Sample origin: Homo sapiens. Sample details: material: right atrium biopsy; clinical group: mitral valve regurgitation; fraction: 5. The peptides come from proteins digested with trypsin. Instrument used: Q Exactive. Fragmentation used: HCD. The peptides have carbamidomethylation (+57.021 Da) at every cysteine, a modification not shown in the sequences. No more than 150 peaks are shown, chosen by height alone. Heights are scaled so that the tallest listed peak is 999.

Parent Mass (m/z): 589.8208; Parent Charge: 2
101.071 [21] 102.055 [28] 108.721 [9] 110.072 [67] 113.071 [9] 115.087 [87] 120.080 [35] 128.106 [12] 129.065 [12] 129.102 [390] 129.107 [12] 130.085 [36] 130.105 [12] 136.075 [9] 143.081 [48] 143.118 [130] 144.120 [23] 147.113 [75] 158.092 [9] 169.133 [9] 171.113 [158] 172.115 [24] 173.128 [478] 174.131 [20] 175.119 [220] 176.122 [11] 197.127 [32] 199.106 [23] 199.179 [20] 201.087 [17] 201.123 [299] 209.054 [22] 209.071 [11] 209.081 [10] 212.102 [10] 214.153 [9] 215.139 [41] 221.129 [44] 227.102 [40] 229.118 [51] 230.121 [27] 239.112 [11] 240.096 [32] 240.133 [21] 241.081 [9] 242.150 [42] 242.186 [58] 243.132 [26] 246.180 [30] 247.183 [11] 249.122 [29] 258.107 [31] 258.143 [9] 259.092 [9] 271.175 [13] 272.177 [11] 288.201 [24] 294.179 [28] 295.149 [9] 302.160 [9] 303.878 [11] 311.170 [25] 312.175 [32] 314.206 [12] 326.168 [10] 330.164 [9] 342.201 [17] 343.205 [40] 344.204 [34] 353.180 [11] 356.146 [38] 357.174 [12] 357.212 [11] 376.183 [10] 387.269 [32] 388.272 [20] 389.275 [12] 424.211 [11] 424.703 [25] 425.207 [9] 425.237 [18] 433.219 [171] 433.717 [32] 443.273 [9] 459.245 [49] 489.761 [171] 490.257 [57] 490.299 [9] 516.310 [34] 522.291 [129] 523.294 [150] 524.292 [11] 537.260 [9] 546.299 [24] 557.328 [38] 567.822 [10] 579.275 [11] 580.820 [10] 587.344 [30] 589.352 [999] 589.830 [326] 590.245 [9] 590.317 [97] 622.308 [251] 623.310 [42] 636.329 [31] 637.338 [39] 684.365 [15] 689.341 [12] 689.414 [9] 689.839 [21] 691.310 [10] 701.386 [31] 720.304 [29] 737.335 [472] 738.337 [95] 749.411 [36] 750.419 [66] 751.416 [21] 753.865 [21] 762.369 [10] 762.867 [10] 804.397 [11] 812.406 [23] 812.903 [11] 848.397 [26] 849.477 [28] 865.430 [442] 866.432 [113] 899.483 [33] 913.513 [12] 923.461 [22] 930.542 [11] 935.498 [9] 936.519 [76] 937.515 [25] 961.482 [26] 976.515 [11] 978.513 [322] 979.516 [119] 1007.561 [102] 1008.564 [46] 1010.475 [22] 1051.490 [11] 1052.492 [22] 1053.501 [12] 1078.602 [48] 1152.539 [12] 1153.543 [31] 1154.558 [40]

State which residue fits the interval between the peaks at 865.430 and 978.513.
The difference is 113.083, which corresponds to leucine or isoleucine (L/I), residue mass 113.084.

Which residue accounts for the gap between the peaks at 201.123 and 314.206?
For a gap of 113.083, the match is leucine or isoleucine (L/I), with residue mass 113.084.

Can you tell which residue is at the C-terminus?
Arginine, i.e. R.

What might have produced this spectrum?
SIIKDYFHR 99%

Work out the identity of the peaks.
- 110.072: H immonium
- 120.080: F immonium
- 136.075: Y immonium
- 158.092: y1-NH3
- 173.128: a2
- 174.131: a2 M+1
- 175.119: y1
- 176.122: y1 M+1
- 201.123: b2
- 242.186: int(IK)
- 295.149: y2-NH3
- 312.175: y2
- 314.206: b3
- 357.212: int(IKD)
- 424.211: y6-H2O^2
- 424.703: y6-NH3^2
- 425.207: y6-NH3^2 M+1
- 433.219: y6^2
- 433.717: y6^2 M+1
- 459.245: y3
- 489.761: y7^2
- 546.299: y8^2
- 557.328: b5
- 622.308: y4
- 623.310: y4 M+1
- 720.304: y5-NH3
- 737.335: y5
- 738.337: y5 M+1
- 848.397: y6-NH3
- 865.430: y6
- 866.432: y6 M+1
- 961.482: y7-NH3
- 978.513: y7
- 979.516: y7 M+1

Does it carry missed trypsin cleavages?
The chain stayed uncut after K4, which makes 1.